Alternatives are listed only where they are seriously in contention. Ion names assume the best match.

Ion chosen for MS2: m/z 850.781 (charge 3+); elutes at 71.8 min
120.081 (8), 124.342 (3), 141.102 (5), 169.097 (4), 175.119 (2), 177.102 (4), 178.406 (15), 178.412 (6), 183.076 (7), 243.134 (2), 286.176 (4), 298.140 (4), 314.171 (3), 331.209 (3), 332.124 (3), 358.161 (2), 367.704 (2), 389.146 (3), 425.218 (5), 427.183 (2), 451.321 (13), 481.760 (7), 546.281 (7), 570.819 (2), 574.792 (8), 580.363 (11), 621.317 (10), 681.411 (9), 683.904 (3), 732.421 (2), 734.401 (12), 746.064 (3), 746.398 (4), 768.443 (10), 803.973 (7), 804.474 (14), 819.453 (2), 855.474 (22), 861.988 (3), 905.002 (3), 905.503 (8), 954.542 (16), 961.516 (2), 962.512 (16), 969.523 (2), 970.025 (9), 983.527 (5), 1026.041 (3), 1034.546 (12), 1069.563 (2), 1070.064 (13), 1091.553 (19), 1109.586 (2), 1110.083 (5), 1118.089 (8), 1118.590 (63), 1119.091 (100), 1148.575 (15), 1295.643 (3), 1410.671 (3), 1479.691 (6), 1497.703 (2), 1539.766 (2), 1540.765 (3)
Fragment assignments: y5 (855.474) | b7 (1091.553) | b6 (962.512) | y6 (954.542) | b8 (1148.575) | y1 (451.321) | b4 (734.401) | y2 (580.363) | y4 (768.443) | b3 (621.317) | y3 (681.411) | imm(F) (120.081) | b11-H2O (1479.691) | internal-SVV (286.176) | b10 (1410.671) | b9 (1295.643) | internal-DLE (358.161) | b11 (1497.703)
Proposed sequence: (tmtpro)-SNDIDLEGFDSVVSSTEK(tmtpro)
Match confidence: good
Alternative assignments: none
Molecular formula: C97[13C]14H178N22[15N]4O41; Calculated mass: 2549.2994 Da; Matched intensity: 32%; Source protein: SH3 domain-containing kinase-binding protein 1 (SH3KBP1, Q96B97); Taxon: Homo sapiens; Observed mass: 2549.321 Da; Residues whose order the peaks leave open: S1-D3, D5-L6

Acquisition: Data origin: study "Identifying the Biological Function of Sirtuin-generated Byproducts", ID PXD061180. Organism: Homo sapiens. Experimental condition: strain: HCT116; material: cell lysate; extract: soluble fraction after 48-58 °C heat gradient; multiplexed treatments: water control, O-acetyl-ADP-ribose, ADP-ribose, nicotinamide, NAD, AMP (1 mM each). Proteins were cut into peptides with trypsin. Fragmentation was carried out by HCD, with Orbitrap Fusion Lumos as the instrument.